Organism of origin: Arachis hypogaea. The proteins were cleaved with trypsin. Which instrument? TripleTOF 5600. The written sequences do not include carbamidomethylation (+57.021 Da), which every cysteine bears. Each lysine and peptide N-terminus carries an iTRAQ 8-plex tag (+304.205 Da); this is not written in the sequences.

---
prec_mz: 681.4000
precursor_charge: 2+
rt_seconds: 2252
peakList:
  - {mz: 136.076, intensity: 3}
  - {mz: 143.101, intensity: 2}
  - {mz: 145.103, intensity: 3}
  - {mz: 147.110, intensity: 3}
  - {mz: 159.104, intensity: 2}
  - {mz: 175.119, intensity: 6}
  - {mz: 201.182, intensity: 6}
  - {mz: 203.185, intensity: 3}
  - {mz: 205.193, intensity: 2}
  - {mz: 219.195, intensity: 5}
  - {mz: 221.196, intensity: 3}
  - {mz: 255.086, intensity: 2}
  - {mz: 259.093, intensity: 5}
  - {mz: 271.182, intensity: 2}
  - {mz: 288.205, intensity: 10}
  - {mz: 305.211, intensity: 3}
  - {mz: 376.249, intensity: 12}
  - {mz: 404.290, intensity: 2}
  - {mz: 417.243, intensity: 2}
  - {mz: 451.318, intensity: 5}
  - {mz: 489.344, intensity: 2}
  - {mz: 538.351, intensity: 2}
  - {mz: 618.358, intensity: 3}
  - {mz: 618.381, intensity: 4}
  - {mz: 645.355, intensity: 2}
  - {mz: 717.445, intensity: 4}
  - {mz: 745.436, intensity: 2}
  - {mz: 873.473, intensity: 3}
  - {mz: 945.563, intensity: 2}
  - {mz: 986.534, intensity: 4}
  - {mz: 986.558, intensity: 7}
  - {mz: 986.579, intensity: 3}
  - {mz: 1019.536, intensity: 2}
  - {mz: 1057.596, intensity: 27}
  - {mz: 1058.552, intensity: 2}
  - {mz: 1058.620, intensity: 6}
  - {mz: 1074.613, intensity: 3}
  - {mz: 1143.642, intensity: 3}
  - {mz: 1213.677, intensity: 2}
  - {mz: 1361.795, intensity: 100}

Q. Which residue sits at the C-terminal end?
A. Arginine, R.

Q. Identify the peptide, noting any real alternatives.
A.
  ALEVVEELR [high, 99%]

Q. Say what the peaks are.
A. 1361.795 p, 376.249 b1, 288.205 y2, 986.558 y8, 175.119 y1, 717.445 b4, 618.381 b3, 873.473 y7, 1074.613 b7, 271.182 y2-17, 417.243 y3, 945.563 b6, 489.344 b2, 645.355 y5

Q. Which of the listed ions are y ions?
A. y1, y2, y3, y5, y7 and y8.